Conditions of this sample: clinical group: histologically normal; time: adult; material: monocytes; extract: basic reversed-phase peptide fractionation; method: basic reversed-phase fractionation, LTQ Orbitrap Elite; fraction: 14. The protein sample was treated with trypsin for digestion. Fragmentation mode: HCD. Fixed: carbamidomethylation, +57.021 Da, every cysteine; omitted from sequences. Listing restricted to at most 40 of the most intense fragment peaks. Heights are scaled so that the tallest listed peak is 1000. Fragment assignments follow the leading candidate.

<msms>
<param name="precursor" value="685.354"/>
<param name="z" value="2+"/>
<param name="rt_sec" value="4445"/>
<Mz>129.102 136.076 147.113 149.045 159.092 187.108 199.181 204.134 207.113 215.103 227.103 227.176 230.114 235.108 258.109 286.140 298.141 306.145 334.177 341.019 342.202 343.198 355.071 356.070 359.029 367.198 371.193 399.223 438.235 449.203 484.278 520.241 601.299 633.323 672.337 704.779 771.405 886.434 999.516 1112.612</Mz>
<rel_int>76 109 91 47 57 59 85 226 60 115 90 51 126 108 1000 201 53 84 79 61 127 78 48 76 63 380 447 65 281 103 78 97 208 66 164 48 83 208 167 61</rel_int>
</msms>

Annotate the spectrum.
129.102 y1-H2O+, 136.076 Imm-Y, 147.113 y1+, 187.108 y2-NH3+, 199.181 int(LL-CO), 204.134 y2+, 207.113 int(AY-CO), 215.103 int(DV), 227.176 int(LL), 230.114 a2+, 235.108 int(AY), 258.109 b2+, 286.140 int(DVA), 306.145 int(AYA), 334.177 int(VAY), 342.202 int(LLD), 343.198 a3+, 367.198 y3+, 371.193 b3+, 399.223 int(LDVA), 438.235 y4+, 449.203 int(DVAY), 484.278 b4+, 601.299 y5+, 672.337 y6+, 771.405 y7+, 886.434 y8+, 999.516 y9+

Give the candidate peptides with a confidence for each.
(+43.01)-DVLLDVAYAYGK (99%)

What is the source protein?
FAST kinase domain-containing protein 4 (TBRG4, Q969Z0), residues 293 to 304.

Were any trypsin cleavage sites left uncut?
No site was missed.

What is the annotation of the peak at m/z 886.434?
It is y8+ at m/z 886.434: the last 8 residues (DVAYAYGK), charge 1+.

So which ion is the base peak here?
The ion observed at m/z 258.109 is b2+. It represents the first 2 residues (DV), charge 1+.